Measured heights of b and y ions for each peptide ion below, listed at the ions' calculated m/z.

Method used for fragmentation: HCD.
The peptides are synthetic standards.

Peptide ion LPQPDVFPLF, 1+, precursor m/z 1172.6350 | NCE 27
211.144 10 b2
279.170 2 y2
339.203 14 b3
376.223 37 y3
436.255 2 b4
523.292 29 y4
551.282 20 b5
622.360 20 y5
650.351 51 b6
797.419 100 b7
834.440 48 y7
894.472 7 b8
962.498 5 y8
1007.556 18 b9
1059.551 9 y9

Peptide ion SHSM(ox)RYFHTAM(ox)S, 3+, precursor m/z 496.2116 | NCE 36
106.050 18 y1
225.098 100 b2
253.085 28 y2
312.130 7 b3
324.122 3 y3
355.152 15 y6^2+
389.669 3 b6^2+
463.203 11 b7^2+
531.732 42 b8^2+
582.256 15 b9^2+
617.775 7 b10^2+
778.330 4 b6
925.398 21 b7

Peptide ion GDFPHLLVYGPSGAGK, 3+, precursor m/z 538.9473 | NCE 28
147.113 26 y1
173.056 5 b2
204.134 4 y2
258.642 45 y6^2+
287.153 22 y7^2+
332.193 9 y4
368.685 34 y8^2+
390.706 8 b7^2+
418.219 6 y9^2+
419.225 19 y5
440.240 17 b8^2+
516.278 82 y6
550.282 6 b10^2+
573.299 100 y7
599.833 11 y12^2+
648.359 27 y13^2+
667.320 8 b6
721.893 16 y14^2+
736.362 71 y8
780.404 46 b7
835.431 13 y9
879.472 62 b8
1042.536 8 b9
1099.557 13 b10

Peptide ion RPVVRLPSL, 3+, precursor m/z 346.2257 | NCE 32
132.102 24 y1
254.161 9 b2
304.703 100 b5^2+
353.230 10 b3
361.245 15 b6^2+
409.772 10 b7^2+
452.298 12 b4
453.288 17 b8^2+
721.483 17 b6
818.536 9 b7

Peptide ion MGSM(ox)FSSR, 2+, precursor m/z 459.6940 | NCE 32
175.119 15 y1
189.069 31 b2
262.151 10 y2
276.101 14 b3
322.147 11 y5^2+
349.183 44 y3
365.663 9 y6^2+
394.174 3 y7^2+
423.137 2 b4
496.251 94 y4
643.287 24 y5
730.319 23 y6
787.340 100 y7

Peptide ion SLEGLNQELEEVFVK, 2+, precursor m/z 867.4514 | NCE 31
147.113 37 y1
201.123 100 b2
246.181 30 y2
330.166 17 b3
387.187 39 b4
393.250 78 y3
492.318 38 y4
500.271 11 b5
617.819 4 y10^2+
621.361 36 y5
742.373 7 b7
750.403 50 y6
863.487 63 y7
871.416 3 b8
984.500 2 b9
992.530 64 y8
1113.542 2 b10
1120.589 39 y9
1234.631 86 y10
1242.585 4 b11
1341.653 1 b12
1347.715 14 y11
1404.737 43 y12
1533.780 14 y13

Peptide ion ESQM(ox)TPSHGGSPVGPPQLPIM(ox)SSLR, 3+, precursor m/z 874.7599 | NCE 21
175.119 2 y1
217.082 1 b2
345.140 1 b3
375.235 1 y3
410.223 11 y7^2+
462.267 4 y4
466.765 2 y8^2+
492.176 2 b4
558.225 2 b11^2+
579.321 4 y10^2+
593.224 4 b5
606.751 1 b12^2+
609.302 2 y5
627.847 100 y11^2+
656.358 68 y12^2+
684.796 12 b14^2+
705.892 1 y13^2+
722.387 1 y6
733.322 11 b15^2+
754.419 25 y14^2+
781.849 3 b16^2+
797.935 2 y15^2+
819.439 60 y7
826.445 1 y16^2+
845.878 12 b17^2+
854.956 1 y17^2+
902.420 31 b18^2+
914.367 1 b8
923.486 1 y18^2+
932.523 10 y8
1007.489 2 b20^2+
1015.528 14 y20^2+
1028.410 1 b10
1060.582 4 y9
1066.052 5 y21^2+
1081.006 1 b21^2+
1115.442 10 b11
1124.522 1 b22^2+
1139.570 3 y22^2+
1157.635 21 y10
1254.688 7 y11
1311.563 21 b13
1368.585 21 b14
1410.777 1 y13
1465.638 1 b15
1803.833 1 b18

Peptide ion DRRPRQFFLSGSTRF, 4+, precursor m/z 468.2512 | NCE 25
166.086 13 y1
214.622 3 b3^2+
255.637 2 y4^2+
270.488 1 b6^3+
284.148 2 y5^2+
319.511 4 b7^3+
322.187 2 y2
327.664 12 y6^2+
368.533 53 b8^3+
384.206 1 y7^2+
406.228 100 b9^3+
423.235 10 y3
435.239 75 b10^3+
454.246 16 b11^3+
457.740 2 y8^2+
478.762 3 b7^2+
483.257 5 b12^3+
510.267 15 y4
516.939 1 b13^3+
552.297 33 b8^2+
567.289 49 y5
568.973 1 b14^3+
608.839 16 b9^2+
654.321 61 y6
680.865 2 b11^2+
721.881 3 y12^2+
767.405 8 y7

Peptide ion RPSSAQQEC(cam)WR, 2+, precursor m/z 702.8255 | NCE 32
175.119 67 y1
254.161 12 b2
361.198 13 y2
378.193 7 b7^2+
442.715 14 b8^2+
499.262 10 b5
521.229 40 y3
522.730 8 b9^2+
624.775 25 y10^2+
627.321 21 b6
650.271 6 y4
755.379 20 b7
778.330 14 y5
884.422 58 b8
906.389 7 y6
977.426 10 y7
1044.453 41 b9
1064.458 15 y8
1151.490 25 y9
1230.532 24 b10
1248.543 100 y10

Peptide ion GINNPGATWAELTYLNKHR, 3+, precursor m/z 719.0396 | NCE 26
171.113 7 b2
175.119 3 y1
285.156 9 b3
312.178 3 y2
399.199 8 b4
440.273 1 y3
466.259 1 y7^2+
496.251 1 b5
522.801 1 y8^2+
553.273 1 b6
554.316 2 y4
587.322 2 y9^2+
622.841 6 y10^2+
667.400 2 y5
715.881 9 y11^2+
766.404 20 y12^2+
801.923 6 y13^2+
830.434 17 y14^2+
878.960 100 y15^2+
931.511 3 y7
935.982 16 y16^2+
993.003 17 y17^2+
1044.595 2 y8
1173.637 1 y9
1244.675 2 y10